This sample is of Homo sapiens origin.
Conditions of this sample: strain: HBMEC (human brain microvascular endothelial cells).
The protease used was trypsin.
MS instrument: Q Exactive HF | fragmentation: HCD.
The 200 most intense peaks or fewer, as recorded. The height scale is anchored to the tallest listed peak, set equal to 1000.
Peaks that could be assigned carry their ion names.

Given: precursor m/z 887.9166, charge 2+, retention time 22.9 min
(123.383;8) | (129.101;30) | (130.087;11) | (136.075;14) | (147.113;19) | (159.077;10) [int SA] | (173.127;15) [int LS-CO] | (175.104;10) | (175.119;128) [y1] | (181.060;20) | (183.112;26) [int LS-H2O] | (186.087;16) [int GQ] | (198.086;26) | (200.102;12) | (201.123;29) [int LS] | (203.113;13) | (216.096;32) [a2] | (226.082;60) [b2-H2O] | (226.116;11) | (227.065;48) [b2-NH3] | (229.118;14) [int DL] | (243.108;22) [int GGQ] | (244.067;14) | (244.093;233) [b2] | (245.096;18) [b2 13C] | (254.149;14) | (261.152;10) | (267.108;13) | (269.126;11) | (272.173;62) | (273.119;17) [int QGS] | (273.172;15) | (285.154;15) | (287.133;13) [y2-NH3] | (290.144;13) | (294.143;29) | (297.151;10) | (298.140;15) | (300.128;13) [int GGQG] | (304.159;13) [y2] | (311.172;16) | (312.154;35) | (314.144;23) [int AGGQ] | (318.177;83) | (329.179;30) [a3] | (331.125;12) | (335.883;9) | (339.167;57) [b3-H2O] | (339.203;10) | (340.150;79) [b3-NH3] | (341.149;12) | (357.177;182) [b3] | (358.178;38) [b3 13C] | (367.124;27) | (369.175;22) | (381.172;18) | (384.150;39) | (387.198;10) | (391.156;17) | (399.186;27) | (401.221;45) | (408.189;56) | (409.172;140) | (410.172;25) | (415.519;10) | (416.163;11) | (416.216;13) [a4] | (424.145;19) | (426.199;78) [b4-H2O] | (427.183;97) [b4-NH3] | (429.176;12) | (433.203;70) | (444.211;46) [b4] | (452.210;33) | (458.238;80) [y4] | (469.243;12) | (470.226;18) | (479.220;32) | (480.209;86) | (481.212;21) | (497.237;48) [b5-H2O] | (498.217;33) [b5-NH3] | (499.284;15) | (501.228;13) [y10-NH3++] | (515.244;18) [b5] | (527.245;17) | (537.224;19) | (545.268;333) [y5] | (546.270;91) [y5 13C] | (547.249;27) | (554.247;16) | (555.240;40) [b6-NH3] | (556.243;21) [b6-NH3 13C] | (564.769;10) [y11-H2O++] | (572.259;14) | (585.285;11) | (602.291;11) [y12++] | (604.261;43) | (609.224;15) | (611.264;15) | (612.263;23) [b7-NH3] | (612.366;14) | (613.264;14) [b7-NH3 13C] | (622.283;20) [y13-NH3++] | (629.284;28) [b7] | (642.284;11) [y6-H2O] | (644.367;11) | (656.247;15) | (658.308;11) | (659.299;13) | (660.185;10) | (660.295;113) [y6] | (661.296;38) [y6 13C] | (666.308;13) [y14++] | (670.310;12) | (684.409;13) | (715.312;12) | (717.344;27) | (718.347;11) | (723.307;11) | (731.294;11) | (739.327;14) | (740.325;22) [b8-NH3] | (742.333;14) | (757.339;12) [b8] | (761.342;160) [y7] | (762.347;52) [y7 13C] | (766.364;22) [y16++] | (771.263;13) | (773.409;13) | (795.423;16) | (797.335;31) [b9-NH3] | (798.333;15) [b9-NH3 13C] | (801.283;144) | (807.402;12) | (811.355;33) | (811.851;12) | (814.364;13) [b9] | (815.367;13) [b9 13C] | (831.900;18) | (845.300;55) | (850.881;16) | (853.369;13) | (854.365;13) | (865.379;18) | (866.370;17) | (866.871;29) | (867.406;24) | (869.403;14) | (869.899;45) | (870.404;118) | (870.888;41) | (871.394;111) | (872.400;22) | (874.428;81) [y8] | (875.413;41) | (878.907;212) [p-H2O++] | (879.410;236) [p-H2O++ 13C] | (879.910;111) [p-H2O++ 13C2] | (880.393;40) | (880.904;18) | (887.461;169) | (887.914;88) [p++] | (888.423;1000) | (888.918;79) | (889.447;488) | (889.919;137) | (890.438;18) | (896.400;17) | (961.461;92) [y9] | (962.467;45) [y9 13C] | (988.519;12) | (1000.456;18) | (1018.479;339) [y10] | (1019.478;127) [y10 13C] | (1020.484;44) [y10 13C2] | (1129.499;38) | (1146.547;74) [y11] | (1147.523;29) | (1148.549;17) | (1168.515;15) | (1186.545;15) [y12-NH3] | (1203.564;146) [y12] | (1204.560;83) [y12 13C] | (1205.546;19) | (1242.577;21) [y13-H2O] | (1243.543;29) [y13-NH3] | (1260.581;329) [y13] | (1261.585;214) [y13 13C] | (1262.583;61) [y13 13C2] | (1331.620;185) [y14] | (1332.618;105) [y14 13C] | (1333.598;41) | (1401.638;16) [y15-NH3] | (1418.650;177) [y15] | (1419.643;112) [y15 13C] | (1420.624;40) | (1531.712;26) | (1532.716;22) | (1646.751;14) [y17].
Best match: QDLSAGGQGSLTDSGPER
Posterior probability: 99%
Modified residues: none; Chemical formula: C70H115N23O31; Error: +3.2 ppm; Explained intensity: 54%; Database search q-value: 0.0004; Species: Homo sapiens; Cleavage: one end was not made by the enzyme